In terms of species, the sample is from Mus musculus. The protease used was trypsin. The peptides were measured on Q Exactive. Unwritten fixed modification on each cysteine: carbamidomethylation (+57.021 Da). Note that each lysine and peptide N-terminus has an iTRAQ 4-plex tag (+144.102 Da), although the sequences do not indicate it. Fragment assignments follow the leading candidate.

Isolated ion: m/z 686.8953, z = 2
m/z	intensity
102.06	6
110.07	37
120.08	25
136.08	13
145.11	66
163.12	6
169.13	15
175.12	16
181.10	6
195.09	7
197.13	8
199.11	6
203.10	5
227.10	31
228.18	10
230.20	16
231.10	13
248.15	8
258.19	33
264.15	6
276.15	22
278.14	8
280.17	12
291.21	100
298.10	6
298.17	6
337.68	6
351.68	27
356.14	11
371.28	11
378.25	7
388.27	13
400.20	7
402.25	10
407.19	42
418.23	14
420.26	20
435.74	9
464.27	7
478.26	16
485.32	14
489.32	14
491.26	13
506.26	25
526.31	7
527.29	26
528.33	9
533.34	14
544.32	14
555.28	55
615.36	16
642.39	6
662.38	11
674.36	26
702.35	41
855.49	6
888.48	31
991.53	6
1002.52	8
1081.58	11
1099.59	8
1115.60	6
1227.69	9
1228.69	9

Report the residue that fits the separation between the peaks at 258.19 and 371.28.
The peaks are 113.09 apart, matching leucine or isoleucine (L/I) with residue mass 113.08.

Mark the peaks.
- 102.06: imm. E
- 145.11: intact tag
- 230.20: a1
- 258.19: b1
- 291.21: y1
- 356.14: int. PEE
- 371.28: b2
- 402.25: y2-H2O
- 420.26: y2
- 435.74: y6-H2O(2+)
- 485.32: b3
- 533.34: y3
- 662.38: y4
- 888.48: y6
- 1002.52: y7
- 1115.60: y8

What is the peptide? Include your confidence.
ILNPEEIEK, probability 0.90